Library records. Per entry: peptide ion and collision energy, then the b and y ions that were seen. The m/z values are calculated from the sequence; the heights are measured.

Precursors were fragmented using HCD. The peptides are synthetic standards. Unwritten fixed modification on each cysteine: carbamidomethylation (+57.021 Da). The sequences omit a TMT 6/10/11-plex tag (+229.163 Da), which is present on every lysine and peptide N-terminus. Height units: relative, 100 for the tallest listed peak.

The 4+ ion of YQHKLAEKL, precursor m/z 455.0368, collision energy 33
[132.102,9] y1
[329.679,49] b3(2+)
[339.208,100] b4(3+)
[376.903,41] b5(3+)
[393.234,8] b1
[400.582,10] b6(3+)
[432.952,7] y7(3+)
[443.596,12] b7(3+)
[489.360,32] y2
[508.308,37] b4(2+)
[521.292,52] b2
[580.394,27] y6(2+)
[618.402,32] y3
[648.924,7] y7(2+)
[689.440,38] y4
[802.524,22] y5

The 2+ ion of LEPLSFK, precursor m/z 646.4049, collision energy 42
[343.254,80] b1
[376.276,55] y1
[472.297,100] b2
[523.344,32] y2
[569.350,12] b3
[610.376,49] y3
[682.434,14] b4
[723.460,12] y4
[769.466,12] b5
[820.513,69] y5
[916.534,3] b6
[949.556,13] y6

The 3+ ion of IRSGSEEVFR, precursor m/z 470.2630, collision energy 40
[175.119,71] y1
[250.181,16] b2(2+)
[293.697,3] b3(2+)
[322.187,25] y2
[343.254,14] b1
[365.724,5] b5(2+)
[421.256,32] y3
[430.245,35] b6(2+)
[494.767,100] b7(2+)
[533.767,4] y9(2+)
[544.301,17] b8(2+)
[550.298,33] y4
[679.341,13] y5
[730.441,2] b5
[766.373,9] y6
[823.394,11] y7
[859.484,4] b6
[910.427,16] y8
[988.526,12] b7
[1087.594,2] b8